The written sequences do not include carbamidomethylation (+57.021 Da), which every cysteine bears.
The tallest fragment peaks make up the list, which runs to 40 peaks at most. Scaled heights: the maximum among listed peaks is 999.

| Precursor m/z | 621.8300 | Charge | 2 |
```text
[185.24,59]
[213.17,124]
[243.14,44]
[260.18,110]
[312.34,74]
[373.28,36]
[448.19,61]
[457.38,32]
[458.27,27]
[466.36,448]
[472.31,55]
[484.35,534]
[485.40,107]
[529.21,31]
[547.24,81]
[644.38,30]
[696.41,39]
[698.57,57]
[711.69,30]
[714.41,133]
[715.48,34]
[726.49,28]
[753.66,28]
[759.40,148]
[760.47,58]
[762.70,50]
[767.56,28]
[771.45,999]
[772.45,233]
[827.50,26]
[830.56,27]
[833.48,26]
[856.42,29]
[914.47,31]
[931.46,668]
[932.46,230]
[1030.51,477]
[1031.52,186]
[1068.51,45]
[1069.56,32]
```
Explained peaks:
185.24: a2
213.17: b2
312.34: b3
466.36: y4-H2O or y8 2+
472.31: b4
484.35: y4
485.40: y4 M+1
529.21: b5
644.38: b6
696.41: y6-H2O
714.41: y6
715.48: y6 M+1
759.40: b7
760.47: b7 M+1
771.45: y7
772.45: y7 M+1
856.42: b8
914.47: y8-NH3
931.46: y8
932.46: y8 M+1
1030.51: y9
1031.52: y9 M+1
1068.51: b10
1069.56: b10 M+1
First choice: VIVCGDDPLVR
Match confidence: fairly confident
Not ruled out: VIVCGDDPIVR (doubtful)
The sequence fits with Ile and with Leu.
Chemical formula: C53H91N15O17S; Calculated monoisotopic mass: 1241.6438 Da; Mass error: +1.3 ppm; Share of listed intensity explained: 87%; Backbone bonds with an ion: 8 of 10; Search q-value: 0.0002; Protein match: UDP-N-acetylmuramate--L-alanine ligase (murC, P61676); Taxon: Bdellovibrio bacteriovorus; Measured neutral mass: 1241.645 Da; Order not shown by the fragments: V1-I2, L9-V10

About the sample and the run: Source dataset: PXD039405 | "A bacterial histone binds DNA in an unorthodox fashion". Sample conditions: organism: Bdellovibrio bacteriovorus; material: cells; extract: sucrose gradient top fraction (soluble cytosolic proteins); method: LTQ Orbitrap Velos, CID, 120 min stepped gradient. Digestion protease: trypsin. Method used for fragmentation: CID. MS2 resolution: low (0.5 m/z tolerance).